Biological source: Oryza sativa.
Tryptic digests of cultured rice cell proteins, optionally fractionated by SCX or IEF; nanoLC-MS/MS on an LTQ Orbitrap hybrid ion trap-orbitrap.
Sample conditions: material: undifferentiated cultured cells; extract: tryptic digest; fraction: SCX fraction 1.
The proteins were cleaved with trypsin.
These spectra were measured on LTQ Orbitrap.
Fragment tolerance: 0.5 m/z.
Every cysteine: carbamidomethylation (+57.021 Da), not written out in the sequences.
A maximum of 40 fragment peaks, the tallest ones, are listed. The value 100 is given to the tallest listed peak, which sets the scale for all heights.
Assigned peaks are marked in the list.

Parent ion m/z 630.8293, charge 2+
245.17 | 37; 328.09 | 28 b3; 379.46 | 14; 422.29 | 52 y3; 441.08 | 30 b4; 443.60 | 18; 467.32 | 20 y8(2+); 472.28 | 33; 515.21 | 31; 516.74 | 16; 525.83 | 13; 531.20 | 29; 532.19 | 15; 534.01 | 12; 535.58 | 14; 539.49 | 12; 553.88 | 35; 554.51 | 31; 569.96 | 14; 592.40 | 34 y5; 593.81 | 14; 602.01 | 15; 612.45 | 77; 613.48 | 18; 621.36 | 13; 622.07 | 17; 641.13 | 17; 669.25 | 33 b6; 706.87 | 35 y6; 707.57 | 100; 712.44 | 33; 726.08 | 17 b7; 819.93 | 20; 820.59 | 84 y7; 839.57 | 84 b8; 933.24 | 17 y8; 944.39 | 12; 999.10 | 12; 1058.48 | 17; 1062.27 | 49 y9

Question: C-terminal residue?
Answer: Lysine (K)

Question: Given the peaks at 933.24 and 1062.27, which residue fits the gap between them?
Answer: The gap amounts to 129.03; the matching residue is glutamate (E) at residue mass 129.04.

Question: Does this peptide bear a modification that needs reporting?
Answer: No modifications to list.

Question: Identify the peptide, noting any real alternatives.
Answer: VVELLDGLCDK
Confidence: 0.99

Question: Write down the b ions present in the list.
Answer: b3, b4, b6, b7 and b8.

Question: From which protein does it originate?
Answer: Os02g0117200 protein (Os02g0117200, A0A5S6R700), residues 82 to 92.

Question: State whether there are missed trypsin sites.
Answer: It has none.